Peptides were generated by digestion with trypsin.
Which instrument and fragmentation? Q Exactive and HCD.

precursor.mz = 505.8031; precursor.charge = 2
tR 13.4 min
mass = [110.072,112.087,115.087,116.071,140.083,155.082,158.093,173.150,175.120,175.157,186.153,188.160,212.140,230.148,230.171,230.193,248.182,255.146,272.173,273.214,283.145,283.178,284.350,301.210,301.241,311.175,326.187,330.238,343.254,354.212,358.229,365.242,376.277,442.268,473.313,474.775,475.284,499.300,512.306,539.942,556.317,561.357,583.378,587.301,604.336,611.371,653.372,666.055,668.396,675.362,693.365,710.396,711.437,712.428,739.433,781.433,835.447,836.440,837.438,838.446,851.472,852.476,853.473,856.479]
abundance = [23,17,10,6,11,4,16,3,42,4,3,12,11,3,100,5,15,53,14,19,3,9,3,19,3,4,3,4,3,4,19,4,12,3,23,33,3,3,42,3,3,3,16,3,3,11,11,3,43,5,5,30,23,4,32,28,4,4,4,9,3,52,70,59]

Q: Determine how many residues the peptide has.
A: 9 residues in total.

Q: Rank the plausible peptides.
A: (tmt)-AGPGVGAPR (0.99)

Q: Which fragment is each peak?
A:
112.09 → Imm-R-NH3
158.09 → y1-NH3+
175.12 → y1+
230.17 → tag ion
255.15 → y2-NH3+
272.17 → y2+
273.21 → a1+
301.21 → b1+
311.18 → internal GPGV
326.19 → y3-NH3+
330.24 → a2+
358.23 → b2+
499.30 → y5+
512.31 → b4+
556.32 → y6+
583.38 → a5+
611.37 → b5+
653.37 → y7+
668.40 → b6+
693.37 → y8-NH3+
710.40 → y8+
711.44 → a7+
739.43 → b7+

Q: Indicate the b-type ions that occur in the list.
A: b1, b2, b4, b5, b6 and b7.